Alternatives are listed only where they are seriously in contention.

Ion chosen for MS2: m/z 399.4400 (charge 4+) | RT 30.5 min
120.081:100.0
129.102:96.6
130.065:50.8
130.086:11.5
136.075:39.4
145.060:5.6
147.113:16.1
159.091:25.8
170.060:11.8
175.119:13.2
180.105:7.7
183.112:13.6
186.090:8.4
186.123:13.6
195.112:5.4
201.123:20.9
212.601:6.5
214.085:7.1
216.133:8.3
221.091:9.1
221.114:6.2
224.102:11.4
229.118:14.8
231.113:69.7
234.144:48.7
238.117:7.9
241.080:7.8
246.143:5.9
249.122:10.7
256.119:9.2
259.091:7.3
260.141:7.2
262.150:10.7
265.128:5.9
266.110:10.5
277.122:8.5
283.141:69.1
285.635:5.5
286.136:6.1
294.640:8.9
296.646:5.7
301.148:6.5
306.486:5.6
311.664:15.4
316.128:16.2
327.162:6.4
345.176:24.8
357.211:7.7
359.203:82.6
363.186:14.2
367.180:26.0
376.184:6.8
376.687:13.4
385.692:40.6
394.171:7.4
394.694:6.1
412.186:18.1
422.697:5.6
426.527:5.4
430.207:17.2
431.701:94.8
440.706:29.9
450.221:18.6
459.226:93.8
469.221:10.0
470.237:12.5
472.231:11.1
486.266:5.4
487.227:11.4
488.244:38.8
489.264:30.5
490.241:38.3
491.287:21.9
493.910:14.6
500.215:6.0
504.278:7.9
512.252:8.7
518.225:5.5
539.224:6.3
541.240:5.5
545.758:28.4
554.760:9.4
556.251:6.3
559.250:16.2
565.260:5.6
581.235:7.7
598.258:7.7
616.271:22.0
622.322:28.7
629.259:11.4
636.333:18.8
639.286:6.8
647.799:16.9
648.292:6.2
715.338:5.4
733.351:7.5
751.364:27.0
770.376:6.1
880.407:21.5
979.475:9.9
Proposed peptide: DGKWEVEEMKESK
Match probability: 0.99
Modifications: none | Formula: C68H107N17O25S | Share of listed intensity explained: 43% | Taxon: Homo sapiens | Measured neutral mass: 1593.731 Da | Order taken from the database: G2-K3
Marked peaks: 129.102 = y1-H2O+, 431.701 = y7-H2O++, 283.141 = b3-H2O+, 234.144 = y2+, 490.241 = y8++, 440.706 = y7++, 622.322 = y5+, 545.758 = y9-H2O++, 751.364 = y6+, 367.180 = y6-H2O++, 159.091 = imm(W), 345.176 = y3-H2O+, 616.271 = b5+, 491.287 = y4+, 880.407 = y7+, 647.799 = y10++, 147.113 = y1+, 311.664 = y5++, 493.910 = y12+++, 363.186 = y3+, 130.086 = y1-NH3+, 487.227 = b4+, 469.221 = b4-H2O+, 979.475 = y8+, 554.760 = y9++, 216.133 = y2-H2O+, 598.258 = b5-H2O+, 733.351 = y6-H2O+, 639.286 = y10-NH3++, 376.184 = y6++, 301.148 = b3+, 327.162 = y8+++, 246.143 = y4++, 145.060 = a2+, 422.697 = b7++, 518.225 = int(EEMK), 715.338 = b6+

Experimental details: The specimen is from Homo sapiens. MS/MS fragmentation: HCD.